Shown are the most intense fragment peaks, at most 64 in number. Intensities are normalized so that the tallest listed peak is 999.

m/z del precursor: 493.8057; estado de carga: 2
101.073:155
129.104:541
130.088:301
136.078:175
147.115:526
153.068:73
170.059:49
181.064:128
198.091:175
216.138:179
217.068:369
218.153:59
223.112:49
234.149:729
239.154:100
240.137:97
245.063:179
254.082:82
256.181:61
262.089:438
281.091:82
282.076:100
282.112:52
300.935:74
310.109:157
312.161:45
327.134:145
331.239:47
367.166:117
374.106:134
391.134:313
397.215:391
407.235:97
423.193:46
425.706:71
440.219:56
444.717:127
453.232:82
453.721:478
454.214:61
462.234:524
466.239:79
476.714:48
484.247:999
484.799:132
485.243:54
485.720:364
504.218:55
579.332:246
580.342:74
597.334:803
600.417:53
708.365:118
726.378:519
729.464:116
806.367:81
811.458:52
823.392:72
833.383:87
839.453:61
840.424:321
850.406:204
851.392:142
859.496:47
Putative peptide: EKEAVVLAK
Match confidence: strong, 90%
Alternative assignments: n/a
PTMs: none; Chemical formula: C44H79N11O14; Precursor mass error: +16.3 ppm; Matched intensity: 16%; Measured neutral mass: 985.597 Da; Stretches of unproven order: E1-K2, A4-V6
Marked peaks: y1-H2O 129.10, y1-NH3 130.09, y1 147.12, y2 218.15, b2-H2O 240.14, y3 331.24, b4-H2O 440.22, parent-H2O²⁺ 484.80, y6 600.42, y7 729.46
Another precursor seems to contribute: M[+15.9949]NELSYSK, charge 2, m/z 494.23; its peaks: y2 234.15, b2 262.09, b3 391.13, y3 397.22, y4 484.25, b4 504.22, y5 597.33, y6 726.38, y7 840.42

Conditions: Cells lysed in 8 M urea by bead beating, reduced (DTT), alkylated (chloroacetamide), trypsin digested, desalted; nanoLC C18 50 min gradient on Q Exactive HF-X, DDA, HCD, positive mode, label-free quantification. Sample conditions: material: bacterial cells; medium: meat simulation medium; time: exponential growth phase. Digestion of the proteins employed trypsin. Acquisition details: instrument Q Exactive HF-X, fragmentation HCD.